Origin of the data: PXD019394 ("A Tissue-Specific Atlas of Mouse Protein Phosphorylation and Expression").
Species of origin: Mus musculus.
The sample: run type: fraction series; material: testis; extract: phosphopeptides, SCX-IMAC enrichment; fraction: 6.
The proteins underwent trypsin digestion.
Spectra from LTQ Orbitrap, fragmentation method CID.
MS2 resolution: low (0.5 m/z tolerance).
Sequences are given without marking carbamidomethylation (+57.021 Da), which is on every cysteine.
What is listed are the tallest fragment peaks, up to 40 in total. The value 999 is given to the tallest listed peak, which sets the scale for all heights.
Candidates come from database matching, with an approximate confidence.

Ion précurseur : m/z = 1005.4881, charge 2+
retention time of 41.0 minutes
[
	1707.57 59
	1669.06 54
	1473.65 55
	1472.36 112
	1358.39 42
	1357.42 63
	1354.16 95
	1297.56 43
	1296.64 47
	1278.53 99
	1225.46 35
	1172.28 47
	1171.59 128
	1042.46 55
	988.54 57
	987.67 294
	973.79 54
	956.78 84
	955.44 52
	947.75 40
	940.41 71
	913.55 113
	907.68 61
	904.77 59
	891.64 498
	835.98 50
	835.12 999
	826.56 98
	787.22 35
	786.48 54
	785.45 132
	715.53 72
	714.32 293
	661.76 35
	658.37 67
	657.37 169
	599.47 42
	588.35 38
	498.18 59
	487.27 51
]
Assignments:
- y16^2+, 835.12
- y17^2+, 891.64
- y7, 714.32
- y6, 657.37
- y8, 785.45
- y11, 1171.59
- y9, 913.55
- y14, 1472.36
- b12-H2O, 1278.53
- a9, 940.41
- y6 M+1, 658.37
- y13, 1357.42
- b17, 1707.57
- y10, 1042.46
- b12, 1296.64
- b12 M+1, 1297.56
- y13 M+1, 1358.39
- b11, 1225.46
Rank 1: EVLPVDADEEQAGPSGLQR
How sure: very high
Formula: C84H136N24O33
Monoisotopic mass: 2008.9702 Da
Precursor mass error: -4.2 ppm
Explained intensity: 67%
Bond coverage: 11 of 18
Neutral mass: 2008.962 Da